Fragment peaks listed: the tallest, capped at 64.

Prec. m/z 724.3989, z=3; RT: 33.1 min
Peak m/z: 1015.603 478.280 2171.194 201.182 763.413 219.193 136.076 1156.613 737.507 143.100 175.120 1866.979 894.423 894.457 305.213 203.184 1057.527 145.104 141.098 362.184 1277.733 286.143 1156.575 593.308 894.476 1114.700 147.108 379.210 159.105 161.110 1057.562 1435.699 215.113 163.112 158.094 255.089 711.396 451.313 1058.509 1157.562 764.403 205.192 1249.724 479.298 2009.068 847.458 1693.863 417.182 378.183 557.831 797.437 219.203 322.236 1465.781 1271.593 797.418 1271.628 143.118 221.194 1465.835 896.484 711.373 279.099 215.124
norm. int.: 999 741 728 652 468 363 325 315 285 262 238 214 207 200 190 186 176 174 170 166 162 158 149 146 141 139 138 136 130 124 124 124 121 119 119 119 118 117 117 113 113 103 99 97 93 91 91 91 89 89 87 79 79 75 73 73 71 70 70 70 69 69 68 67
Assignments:
y(1)+: 175.12
y(3)+: 379.21
y(4)+: 478.28
y(5)+: 593.31
y(7)+: 763.41
y(8)+: 894.46
y(9)+: 1057.53
y(10)+: 1156.58
y(11)+: 1271.59
b(1)+: 737.51
b(3)+: 1015.60
b(4)++: 557.83
b(5)+: 1277.73
b(7)+: 1465.78
b(9)++: 847.46
y(1)-NH3+: 158.09
y(2)-NH3+: 215.11
y(3)-NH3+: 362.18
int YD: 279.10
int MGID: 417.18
imm Y: 136.08
tag ion: 305.21
Best candidate: [iTRAQ8plex]-K[iTRAQ8plex]YDVYMGIDVFGR [very high, 99%]
Formula: C86[13C]14H155N23[15N]2O26S; Monoisotopic mass: 2170.1706 Da; Share of listed intensity explained: 44%; Cleavages seen: 11 of 12; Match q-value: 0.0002

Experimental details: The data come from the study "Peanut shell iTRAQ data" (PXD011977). The sample derives from Arachis hypogaea. Sample details: run type: fraction series; material: shell; extract: high-pH reversed-phase peptide fraction; itraq channels: mixed treatment conditions. Proteins were subjected to digestion with trypsin. Mass spectrometer used: TripleTOF 5600.